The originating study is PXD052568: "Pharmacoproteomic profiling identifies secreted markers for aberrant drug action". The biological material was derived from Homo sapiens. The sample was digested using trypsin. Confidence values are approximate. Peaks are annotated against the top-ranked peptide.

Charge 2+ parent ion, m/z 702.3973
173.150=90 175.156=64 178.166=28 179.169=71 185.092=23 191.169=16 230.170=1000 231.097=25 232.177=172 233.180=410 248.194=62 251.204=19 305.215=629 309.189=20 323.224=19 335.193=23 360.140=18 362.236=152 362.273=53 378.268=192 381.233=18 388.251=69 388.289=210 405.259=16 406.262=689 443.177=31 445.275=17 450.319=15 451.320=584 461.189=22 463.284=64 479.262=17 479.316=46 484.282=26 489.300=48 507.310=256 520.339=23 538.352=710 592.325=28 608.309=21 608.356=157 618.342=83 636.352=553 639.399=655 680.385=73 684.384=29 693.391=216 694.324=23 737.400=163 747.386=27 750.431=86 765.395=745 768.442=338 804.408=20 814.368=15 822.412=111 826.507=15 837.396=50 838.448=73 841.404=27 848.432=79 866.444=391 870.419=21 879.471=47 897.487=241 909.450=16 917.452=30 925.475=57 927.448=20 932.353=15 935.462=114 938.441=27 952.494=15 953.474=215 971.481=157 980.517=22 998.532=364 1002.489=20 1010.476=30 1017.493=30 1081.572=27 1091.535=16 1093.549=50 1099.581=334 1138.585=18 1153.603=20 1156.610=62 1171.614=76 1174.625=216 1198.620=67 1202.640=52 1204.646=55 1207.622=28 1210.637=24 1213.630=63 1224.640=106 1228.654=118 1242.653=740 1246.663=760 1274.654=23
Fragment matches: 451.320 -> y1, 538.352 -> y2, 639.399 -> y3, 768.442 -> y4, 897.487 -> y5, 998.532 -> y6, 406.262 -> b1, 507.310 -> b2, 636.352 -> b3, 765.395 -> b4, 866.444 -> b5, 953.474 -> b6, 520.339 -> y2-H2O, 750.431 -> y4-H2O, 879.471 -> y5-H2O, 980.517 -> y6-H2O, 489.300 -> b2-H2O, 618.342 -> b3-H2O, 747.386 -> b4-H2O, 848.432 -> b5-H2O, 935.462 -> b6-H2O, 378.268 -> a1, 479.316 -> a2, 608.356 -> a3, 737.400 -> a4, 838.448 -> a5, 925.475 -> a6, 693.391 -> parent-H2O++, 231.097 -> int(TE), 360.140 -> int(TEE), 461.189 -> int(TEET), 305.215 -> tag ion
Candidate: [+304.2071]-TTEETSK[+304.2071] - very strong, 99%
PTMs: a TMTpro tag on the N-terminus and a TMTpro tag on K7
Precursor error: -0.0 ppm
Bonds covered: 6 of 6
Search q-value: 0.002
Species: Homo sapiens
Neutral mass: 1402.780 Da
Order taken from the database: none